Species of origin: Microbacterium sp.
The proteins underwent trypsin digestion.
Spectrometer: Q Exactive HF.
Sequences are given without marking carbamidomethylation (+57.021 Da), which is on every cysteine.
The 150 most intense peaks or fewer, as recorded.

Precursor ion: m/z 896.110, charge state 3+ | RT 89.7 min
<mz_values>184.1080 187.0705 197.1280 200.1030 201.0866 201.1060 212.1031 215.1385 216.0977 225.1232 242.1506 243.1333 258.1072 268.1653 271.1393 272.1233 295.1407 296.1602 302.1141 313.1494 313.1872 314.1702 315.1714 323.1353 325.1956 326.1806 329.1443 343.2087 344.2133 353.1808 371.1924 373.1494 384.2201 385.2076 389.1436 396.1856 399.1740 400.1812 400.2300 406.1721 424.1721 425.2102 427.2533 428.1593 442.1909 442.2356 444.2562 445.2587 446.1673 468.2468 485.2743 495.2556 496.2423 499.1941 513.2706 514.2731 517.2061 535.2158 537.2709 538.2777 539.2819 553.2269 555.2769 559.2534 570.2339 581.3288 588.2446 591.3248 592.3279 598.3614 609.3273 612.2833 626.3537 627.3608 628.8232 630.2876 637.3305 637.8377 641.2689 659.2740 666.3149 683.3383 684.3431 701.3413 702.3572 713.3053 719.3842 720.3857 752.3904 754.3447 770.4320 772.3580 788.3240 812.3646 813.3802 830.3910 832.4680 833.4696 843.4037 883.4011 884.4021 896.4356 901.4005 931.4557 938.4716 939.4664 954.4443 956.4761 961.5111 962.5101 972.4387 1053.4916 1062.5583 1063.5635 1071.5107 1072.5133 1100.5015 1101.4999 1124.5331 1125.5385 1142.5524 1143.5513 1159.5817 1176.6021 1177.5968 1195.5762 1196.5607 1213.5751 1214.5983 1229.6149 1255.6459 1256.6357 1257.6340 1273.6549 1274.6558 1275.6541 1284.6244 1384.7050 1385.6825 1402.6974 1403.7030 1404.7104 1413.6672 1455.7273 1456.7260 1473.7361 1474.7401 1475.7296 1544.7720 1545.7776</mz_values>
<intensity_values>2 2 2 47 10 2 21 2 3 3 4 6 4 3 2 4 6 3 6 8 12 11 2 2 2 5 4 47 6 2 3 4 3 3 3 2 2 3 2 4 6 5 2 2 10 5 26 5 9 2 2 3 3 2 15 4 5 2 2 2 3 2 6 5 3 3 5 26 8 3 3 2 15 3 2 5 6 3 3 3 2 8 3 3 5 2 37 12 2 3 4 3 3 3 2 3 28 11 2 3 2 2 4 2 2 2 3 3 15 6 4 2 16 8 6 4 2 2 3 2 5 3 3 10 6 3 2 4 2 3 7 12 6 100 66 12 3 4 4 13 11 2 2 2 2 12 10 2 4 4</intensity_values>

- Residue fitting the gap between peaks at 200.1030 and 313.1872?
  Subtraction gives 113.0842, which matches the residue mass of leucine or isoleucine (L/I) (113.0841).

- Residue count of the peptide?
  25 residues.

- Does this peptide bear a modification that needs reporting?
  No, there is none to report.

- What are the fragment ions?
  {"343.2087": "y3 +PAR", "444.2562": "y4 +T", "591.3248": "y5 +F", "719.3842": "y6 +Q", "832.4680": "y7 +I", "961.5111": "y8 +E", "1062.5583": "y9 +T", "1176.6021": "y10 +N", "1273.6549": "y11 +P", "637.3305": "y11²⁺", "1402.6974": "y12 +E", "1473.7361": "y13 +A", "1544.7720": "y14 +A", "200.1030": "b2 +AQ", "313.1872": "b3 +I", "513.2706": "b5 +EA", "626.3537": "b6 +L", "956.4761": "b9 +GSW", "1071.5107": "b10 +D", "1142.5524": "b11 +A", "1213.5751": "b12 +A", "1284.6244": "b13 +A", "1413.6672": "b14 +E", "326.1806": "y3-NH3", "702.3572": "y6-NH3", "1159.5817": "y10-NH3", "1255.6459": "y11-H2O", "1256.6357": "y11-NH3", "628.8232": "y11-NH3²⁺", "1385.6825": "y12-NH3", "1455.7273": "y13-H2O", "296.1602": "b3-NH3", "495.2556": "b5-H2O", "496.2423": "b5-NH3", "609.3273": "b6-NH3", "752.3904": "b8-H2O", "938.4716": "b9-H2O", "939.4664": "b9-NH3", "1053.4916": "b10-H2O", "1124.5331": "b11-H2O", "1195.5762": "b12-H2O", "1196.5607": "b12-NH3", "485.2743": "a5", "184.1080": "internal PN-CO", "187.0705": "internal DA", "201.0866": "internal EA", "212.1031": "internal PN", "215.1385": "internal IE-CO", "216.0977": "internal NT", "225.1232": "internal IE-H2O", "242.1506": "internal QI", "243.1333": "internal IE", "258.1072": "internal DAA", "272.1233": "internal AAE", "295.1407": "internal PNT-H2O", "302.1141": "internal WD", "313.1494": "internal PNT", "314.1702": "internal IEA", "329.1443": "internal DAAA", "353.1808": "internal QIE-H2O", "371.1924": "internal QIE", "373.1494": "internal WDA", "389.1436": "internal SWD", "427.2533": "internal IEAL", "442.1909": "internal EPNT", "446.1673": "internal GSWD", "555.2769": "internal PNTEI", "683.3383": "internal PNTEIQ", "201.1060": "b2 isotope", "315.1714": "internal IEA isotope", "344.2133": "y3 isotope", "445.2587": "y4 isotope", "514.2731": "b5 isotope", "592.3279": "y5 isotope", "627.3608": "b6 isotope", "637.8377": "y11²⁺ isotope", "684.3431": "internal PNTEIQ isotope", "720.3857": "y6 isotope", "833.4696": "y7 isotope", "962.5101": "y8 isotope", "1063.5635": "y9 isotope", "1072.5133": "b10 isotope", "1125.5385": "b11-H2O isotope", "1143.5513": "b11 isotope", "1177.5968": "y10 isotope", "1257.6340": "y11-NH3 isotope", "1274.6558": "y11 isotope", "1275.6541": "y11 2nd isotope", "1403.7030": "y12 isotope", "1404.7104": "y12 2nd isotope", "1456.7260": "y13-H2O isotope", "1474.7401": "y13 isotope", "1545.7776": "y14 isotope"}

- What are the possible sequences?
  AQIEALGSWDAAAEPNTEIQFTPAR (0.99)

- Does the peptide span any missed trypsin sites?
  The peptide contains none.